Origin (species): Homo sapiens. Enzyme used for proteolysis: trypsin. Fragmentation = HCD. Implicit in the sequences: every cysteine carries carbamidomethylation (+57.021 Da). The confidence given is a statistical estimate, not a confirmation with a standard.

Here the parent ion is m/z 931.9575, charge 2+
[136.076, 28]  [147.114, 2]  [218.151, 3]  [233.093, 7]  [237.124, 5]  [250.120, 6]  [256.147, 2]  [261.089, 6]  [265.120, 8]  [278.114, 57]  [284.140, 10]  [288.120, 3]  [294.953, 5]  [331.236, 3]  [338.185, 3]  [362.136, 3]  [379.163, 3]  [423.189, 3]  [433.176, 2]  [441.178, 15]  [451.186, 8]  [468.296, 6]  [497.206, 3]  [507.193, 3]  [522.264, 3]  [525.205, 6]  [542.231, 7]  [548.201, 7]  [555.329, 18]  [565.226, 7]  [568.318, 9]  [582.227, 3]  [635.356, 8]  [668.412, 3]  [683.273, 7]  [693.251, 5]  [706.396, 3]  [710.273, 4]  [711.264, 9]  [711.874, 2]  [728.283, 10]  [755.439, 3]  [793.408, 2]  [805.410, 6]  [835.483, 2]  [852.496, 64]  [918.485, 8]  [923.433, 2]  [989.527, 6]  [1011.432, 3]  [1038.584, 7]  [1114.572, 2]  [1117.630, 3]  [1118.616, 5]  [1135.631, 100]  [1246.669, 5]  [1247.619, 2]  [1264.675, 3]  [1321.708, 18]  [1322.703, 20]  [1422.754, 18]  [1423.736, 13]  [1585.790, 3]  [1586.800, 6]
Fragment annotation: y_1 = 147.11; y_2 = 218.15; y_3 = 331.24; y_4 = 468.30; y_5 = 555.33; y_6 = 668.41; y_7 = 755.44; y_8 = 852.50; y_9 = 1038.58; y_10 = 1135.63; y_10²⁺ = 568.32; y_11 = 1264.68; y_12 = 1321.71; y_13 = 1422.75; y_13²⁺ = 711.87; y_14 = 1585.79; y_14²⁺ = 793.41; b_2 = 278.11; b_3 = 441.18; b_4 = 542.23; b_6 = 728.28; b_8 = 1011.43; y_10-H2O = 1117.63; y_10-NH3 = 1118.62; y_11-H2O = 1246.67; b_2-NH3 = 261.09; b_4-NH3 = 525.21; b_5-NH3 = 582.23; b_6-H2O = 710.27; b_6-NH3 = 711.26; a_2 = 250.12; int YT-CO = 237.12; int PW-CO = 256.15; int YT = 265.12; int PW = 284.14; int TGE = 288.12; int ISH = 338.19; int NYT = 379.16; int YTGE = 451.19; int PSISHL = 635.36; imm Y = 136.08; y_12 13C = 1322.70
Match: YNYTGEPWPSISHLAK
Reliability: 99%
Modified residues: none; Monoisotopic mass: 1861.8999 Da; Protein: Serine/threonine-protein kinase H2 (PSKH2, Q96QS6); Location: 279-294; Stretches of unproven order: Y1-N2